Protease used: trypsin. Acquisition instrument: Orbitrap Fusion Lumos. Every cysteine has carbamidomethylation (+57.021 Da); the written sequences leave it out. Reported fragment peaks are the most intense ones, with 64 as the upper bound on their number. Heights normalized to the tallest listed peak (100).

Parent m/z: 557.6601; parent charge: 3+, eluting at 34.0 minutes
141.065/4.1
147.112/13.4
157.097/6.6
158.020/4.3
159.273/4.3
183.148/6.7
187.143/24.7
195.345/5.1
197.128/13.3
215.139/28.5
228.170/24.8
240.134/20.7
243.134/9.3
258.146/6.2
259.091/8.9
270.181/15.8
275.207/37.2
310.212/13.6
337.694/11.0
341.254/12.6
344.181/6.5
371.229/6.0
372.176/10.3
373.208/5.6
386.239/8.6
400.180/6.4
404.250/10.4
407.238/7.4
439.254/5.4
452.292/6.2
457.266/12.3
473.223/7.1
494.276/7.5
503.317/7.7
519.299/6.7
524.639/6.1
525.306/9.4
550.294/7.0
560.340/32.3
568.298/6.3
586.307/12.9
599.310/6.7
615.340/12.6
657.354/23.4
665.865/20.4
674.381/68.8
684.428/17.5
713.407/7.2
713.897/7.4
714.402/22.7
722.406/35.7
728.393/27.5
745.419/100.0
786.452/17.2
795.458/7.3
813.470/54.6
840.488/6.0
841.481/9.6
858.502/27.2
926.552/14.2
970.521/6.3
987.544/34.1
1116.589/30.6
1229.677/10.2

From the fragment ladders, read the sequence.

With a charge of 3+, the precursor at m/z 557.6601 amounts to 1669.958 Da as a neutral molecule.

y ladder (C-terminus first), start = water + proton (19.018):
y1 147.112: +128.094 = K
y2 275.207: +128.095 = K
y3 404.250: +129.043 = E
y4 503.317: +99.067 = V
y5 560.340: +57.023 = G
y6 674.381: +114.041 = N
y7 745.419: +71.038 = A
y8 858.502: +113.083 = L/I
y9 987.544: +129.042 = E
y10 1116.589: +129.045 = E
y11 1229.677: +113.088 = L/I
Whole peptide (MH+) minus the last y ion: 441.29 = a gap of unknown composition

b series read N-terminus first; origin at a proton (1.007):
b2 228.170: +227.163 = a gap that may be K + V (this step gives no order)
b3 341.254: +113.084 = L/I
b? 684.428: +343.174 = a gap of unknown composition
b? 813.470: +129.042 = E
b? 926.552: +113.082 = L/I

Across the two ladders, b 341.254 to the complement of y 1229.677: 101.04 = T

Reading, N- to C-terminus: {227.163}LTLEELANGVEKK (unresolved stretches are given as masses). L stands for leucine or isoleucine, which have the same mass.

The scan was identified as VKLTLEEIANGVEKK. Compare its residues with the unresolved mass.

VK weighs 227.163, for the gap of 227.163.
Its calculated mass is 1669.961 Da, and the precursor gives 1669.958.

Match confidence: 99%
Ions assigned: 147.112 y1, 157.097 int. GV, 187.143 int. LT-CO, 197.128 int. LT-H2O, 215.139 int. LT, 228.170 b2, 240.134 int. EK-H2O, 243.134 int. LE, 258.146 int. EK, 259.091 int. EE, 275.207 y2, 337.694 y6++, 341.254 b3, 344.181 int. TLE, 372.176 int. LEE, 386.239 y3-H2O, 400.180 int. NGVE, 404.250 y3, 407.238 b7++, 457.266 int. LTLE, 473.223 int. TLEE, 494.276 y9++, 503.317 y4, 524.639 y14+++, 560.340 y5, 615.340 y11++, 657.354 y6-NH3, 665.865 y12++, 674.381 y6, 684.428 b6, 713.407 y13-H2O++, 713.897 y13-NH3++, 722.406 y13++, 728.393 y7-NH3, 745.419 y7, 786.452 y14++, 795.458 b7-H2O, 813.470 b7, 840.488 y8-H2O, 841.481 y8-NH3, 858.502 y8, 926.552 b8, 970.521 y9-NH3, 987.544 y9, 1116.589 y10, 1229.677 y11